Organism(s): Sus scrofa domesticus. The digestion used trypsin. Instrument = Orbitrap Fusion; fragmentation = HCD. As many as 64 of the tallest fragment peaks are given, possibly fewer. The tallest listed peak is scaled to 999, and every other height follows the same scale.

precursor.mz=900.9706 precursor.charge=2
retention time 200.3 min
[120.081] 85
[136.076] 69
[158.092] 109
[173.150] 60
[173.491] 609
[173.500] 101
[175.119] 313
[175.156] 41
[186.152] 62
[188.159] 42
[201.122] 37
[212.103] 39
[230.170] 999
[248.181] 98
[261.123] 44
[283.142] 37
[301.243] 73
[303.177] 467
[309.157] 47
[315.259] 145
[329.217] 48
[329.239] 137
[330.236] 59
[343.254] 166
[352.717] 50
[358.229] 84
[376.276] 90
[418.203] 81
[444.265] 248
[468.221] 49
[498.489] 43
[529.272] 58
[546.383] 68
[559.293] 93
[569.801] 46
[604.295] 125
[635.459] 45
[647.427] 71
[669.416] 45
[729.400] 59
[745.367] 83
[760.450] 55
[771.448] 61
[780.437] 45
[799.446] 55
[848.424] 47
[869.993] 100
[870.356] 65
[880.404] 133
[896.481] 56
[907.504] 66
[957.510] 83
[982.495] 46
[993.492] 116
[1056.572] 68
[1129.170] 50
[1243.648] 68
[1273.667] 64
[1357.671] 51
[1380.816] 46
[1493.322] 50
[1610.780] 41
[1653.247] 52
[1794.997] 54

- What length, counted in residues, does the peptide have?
  Residue count: 13.

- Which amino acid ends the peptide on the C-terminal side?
  Arginine (R).

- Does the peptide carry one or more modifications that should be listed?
  Yes. Modification list: a TMT 6/10/11-plex tag on the N-terminus and deamidation on N2.

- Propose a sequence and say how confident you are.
  1. [+229.1629]-VN[+0.9840]DLVEGVPYYFR (0.99)

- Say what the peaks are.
  - immonium F, 120.08
- immonium Y, 136.08
- y1-NH3, 158.09
- y1, 175.12
- cleaved tag, 230.17
- a1, 301.24
- b1, 329.24
- b2, 444.27
- y3-NH3, 468.22
- b3, 559.29
- y5, 745.37
- b5, 771.45
- b7, 957.51
- b8, 1056.57
- y11, 1357.67